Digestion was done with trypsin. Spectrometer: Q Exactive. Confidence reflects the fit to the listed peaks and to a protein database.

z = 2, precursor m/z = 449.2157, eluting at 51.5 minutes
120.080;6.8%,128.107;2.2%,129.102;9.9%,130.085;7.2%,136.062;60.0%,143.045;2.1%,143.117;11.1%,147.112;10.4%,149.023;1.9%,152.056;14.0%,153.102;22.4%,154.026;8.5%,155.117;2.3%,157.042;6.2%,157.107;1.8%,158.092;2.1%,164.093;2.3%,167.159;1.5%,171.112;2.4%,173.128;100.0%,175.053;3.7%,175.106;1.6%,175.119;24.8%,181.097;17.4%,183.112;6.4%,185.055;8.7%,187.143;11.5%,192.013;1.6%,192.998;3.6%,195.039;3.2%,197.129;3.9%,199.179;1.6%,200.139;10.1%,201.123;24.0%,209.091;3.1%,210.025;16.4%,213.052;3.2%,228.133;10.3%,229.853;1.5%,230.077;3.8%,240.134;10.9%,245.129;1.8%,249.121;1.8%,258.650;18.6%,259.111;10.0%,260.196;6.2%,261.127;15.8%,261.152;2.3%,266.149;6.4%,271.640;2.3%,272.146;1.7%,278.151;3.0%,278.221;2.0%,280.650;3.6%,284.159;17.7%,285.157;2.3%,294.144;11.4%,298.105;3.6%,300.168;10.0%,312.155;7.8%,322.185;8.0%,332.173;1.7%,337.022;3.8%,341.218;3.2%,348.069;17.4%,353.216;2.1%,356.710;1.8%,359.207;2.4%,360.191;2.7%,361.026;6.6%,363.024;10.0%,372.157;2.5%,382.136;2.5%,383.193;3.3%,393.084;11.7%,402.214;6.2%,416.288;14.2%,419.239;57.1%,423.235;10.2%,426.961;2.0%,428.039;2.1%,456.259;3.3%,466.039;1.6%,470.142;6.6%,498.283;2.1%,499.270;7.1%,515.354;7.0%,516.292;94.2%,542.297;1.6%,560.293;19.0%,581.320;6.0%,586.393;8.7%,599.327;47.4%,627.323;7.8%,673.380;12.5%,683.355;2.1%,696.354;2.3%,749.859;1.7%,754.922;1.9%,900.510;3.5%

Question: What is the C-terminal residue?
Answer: Arginine [R].

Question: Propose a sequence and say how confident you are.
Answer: SLT(+79.97)PPFR
ID confidence: almost certain, 99%

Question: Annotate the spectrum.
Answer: 120.08: immonium F, 157.11: y1-H2O, 158.09: y1-NH3, 173.13: a2, 175.12: y1, 183.11: b2-H2O, 201.12: b2, 245.13: internal PF, 258.65: y4(2+), 284.16: b3-H3PO4, 300.17: y5-H3PO4(2+), 322.19: y2, 356.71: y6-H3PO4(2+), 382.14: b3, 402.21: y3-NH3, 419.24: y3, 498.28: y4-H2O, 499.27: y4-NH3, 516.29: y4, 599.33: y5-H3PO4

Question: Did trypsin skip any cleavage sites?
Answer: None present.

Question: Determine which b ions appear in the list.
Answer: b2 and b3.

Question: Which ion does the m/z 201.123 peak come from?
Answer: What appears at m/z 201.123 is b2, namely the first 2 residues (SL), charge 1+.

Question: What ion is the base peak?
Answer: The peak at m/z 173.128 comes from a2, that is, the first 2 residues (SL), charge 1+, minus CO.